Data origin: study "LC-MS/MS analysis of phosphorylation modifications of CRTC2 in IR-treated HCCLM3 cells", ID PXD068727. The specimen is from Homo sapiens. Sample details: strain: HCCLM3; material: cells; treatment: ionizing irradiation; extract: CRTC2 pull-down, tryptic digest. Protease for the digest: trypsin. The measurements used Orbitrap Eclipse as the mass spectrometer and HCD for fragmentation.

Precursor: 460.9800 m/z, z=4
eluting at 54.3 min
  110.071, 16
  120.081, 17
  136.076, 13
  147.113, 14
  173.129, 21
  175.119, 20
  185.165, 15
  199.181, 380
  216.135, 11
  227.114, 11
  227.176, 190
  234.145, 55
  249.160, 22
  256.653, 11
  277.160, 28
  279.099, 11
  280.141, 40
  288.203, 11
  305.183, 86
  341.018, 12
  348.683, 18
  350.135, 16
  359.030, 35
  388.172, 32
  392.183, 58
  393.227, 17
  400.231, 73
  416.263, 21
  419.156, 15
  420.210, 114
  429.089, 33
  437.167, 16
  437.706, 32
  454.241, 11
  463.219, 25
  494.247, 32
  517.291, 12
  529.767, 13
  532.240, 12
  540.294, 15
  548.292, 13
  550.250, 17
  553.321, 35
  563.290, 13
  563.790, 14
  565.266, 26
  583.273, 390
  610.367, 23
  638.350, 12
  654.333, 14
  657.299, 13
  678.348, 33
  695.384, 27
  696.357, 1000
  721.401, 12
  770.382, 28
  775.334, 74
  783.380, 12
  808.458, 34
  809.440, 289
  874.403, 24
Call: AAHIFNEALVC[+119.0041]HQIR, 40%
Measured neutral mass: 1839.891 Da
Peak labels: 110.071: immonium H | 120.081: immonium F | 175.119: y1 | 280.141: b3 | 288.203: y2 | 388.172: y5++ | 393.227: b4 | 416.263: y3 | 437.706: y6++ | 494.247: y7++ | 529.767: y8++ | 540.294: b5 | 553.321: y4 | 654.333: b6 | 775.334: y5 | 783.380: b7 | 874.403: y6